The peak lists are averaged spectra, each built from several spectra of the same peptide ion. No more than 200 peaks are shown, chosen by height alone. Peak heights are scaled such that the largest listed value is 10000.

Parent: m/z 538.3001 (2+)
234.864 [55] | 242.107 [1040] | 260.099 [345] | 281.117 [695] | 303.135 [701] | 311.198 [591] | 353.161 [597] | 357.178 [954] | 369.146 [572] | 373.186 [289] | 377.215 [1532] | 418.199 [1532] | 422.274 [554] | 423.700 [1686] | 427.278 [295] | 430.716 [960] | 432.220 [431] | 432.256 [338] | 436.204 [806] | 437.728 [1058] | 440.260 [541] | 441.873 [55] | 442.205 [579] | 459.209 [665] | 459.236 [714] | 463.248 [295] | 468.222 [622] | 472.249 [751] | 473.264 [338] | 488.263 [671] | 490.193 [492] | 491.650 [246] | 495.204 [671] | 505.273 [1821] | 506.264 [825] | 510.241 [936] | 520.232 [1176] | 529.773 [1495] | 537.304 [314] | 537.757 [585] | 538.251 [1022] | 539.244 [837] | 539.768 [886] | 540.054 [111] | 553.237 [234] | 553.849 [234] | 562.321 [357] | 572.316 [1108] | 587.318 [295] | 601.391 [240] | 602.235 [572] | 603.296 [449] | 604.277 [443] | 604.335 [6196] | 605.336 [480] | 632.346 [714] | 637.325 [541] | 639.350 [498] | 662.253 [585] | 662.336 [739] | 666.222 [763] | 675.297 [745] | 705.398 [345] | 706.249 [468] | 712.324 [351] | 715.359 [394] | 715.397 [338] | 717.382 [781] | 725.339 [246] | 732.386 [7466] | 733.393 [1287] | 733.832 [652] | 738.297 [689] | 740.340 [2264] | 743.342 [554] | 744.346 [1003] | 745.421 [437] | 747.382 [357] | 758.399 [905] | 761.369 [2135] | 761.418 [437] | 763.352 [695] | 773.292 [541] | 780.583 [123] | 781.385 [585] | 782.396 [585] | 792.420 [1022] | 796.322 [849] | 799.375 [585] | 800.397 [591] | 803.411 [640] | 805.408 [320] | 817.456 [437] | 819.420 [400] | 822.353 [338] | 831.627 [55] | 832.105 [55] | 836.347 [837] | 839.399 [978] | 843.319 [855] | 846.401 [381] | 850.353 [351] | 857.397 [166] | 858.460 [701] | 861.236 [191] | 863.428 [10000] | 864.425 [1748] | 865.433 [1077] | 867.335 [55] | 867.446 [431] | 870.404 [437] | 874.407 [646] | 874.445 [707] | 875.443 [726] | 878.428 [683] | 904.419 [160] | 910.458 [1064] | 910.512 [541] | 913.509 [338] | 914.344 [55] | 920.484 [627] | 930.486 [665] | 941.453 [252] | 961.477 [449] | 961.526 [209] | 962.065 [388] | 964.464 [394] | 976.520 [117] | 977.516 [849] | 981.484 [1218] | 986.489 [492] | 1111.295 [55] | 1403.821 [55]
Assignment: VIMQVQTTR
Estimated confidence: confident, 99%
Lower-ranked matches: none
Share of listed intensity explained: 38%
Backbone bonds with an ion: 7 of 8
Residues whose order the peaks leave open: T8-R9
Marked peaks: y3 = 377.22, y4 = 505.27, y5 = 604.34, y6 = 732.39, y7 = 863.43, y7++ = 432.22, y8 = 976.52, b4 = 472.25, b7 = 800.40, y4-NH3 = 488.26, y5-NH3 = 587.32, y6-NH3 = 715.36, y7-NH3 = 846.40, y7-NH3++ = 423.70, b7-H2O = 782.40, precursor-NH3++ = 529.77, internal IMQ = 373.19, y5 iso1 = 605.34, y6 iso1 = 733.39, y7 iso1 = 864.43, y7 iso2 = 865.43

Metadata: Organism: Zea mays. MS/MS fragmentation: CID.